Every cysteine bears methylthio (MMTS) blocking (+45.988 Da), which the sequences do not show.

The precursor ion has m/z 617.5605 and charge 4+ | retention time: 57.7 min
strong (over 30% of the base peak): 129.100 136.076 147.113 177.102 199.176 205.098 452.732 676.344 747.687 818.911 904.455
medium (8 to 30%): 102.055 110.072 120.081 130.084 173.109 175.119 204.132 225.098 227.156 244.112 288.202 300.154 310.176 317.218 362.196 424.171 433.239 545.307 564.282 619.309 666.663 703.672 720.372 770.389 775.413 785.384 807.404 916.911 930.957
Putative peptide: LLDQHSHPSGSIAIDRDSEVYK
ID confidence: highly likely
PTMs: none; Elemental formula: C106H167N31O37; Precursor mass error: -0.4 ppm; Intensity explained: 36%; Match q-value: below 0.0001; Organism: Gallus gallus; Neutral mass: 2466.213 Da
Peak labels: 102.055 = imm E, 110.072 = imm H, 130.084 = y1-NH3, 136.076 = imm Y, 147.113 = y1, 300.154 = internal-AID, 310.176 = y2, 666.663 = y18+++, 676.344 = b6-H2O, 720.372 = b14-NH3++, 747.687 = y20+++, 770.389 = y14++, 785.384 = y21+++, 818.911 = y15++, 930.957 = y17++

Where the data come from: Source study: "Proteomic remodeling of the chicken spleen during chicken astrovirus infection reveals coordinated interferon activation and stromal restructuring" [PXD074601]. Sample: Gallus gallus. Experimental condition: strain: specific-pathogen-free White Leghorn; material: spleen; time: 4 days post-infection. The digestion used trypsin. The peptides were measured on Q Exactive.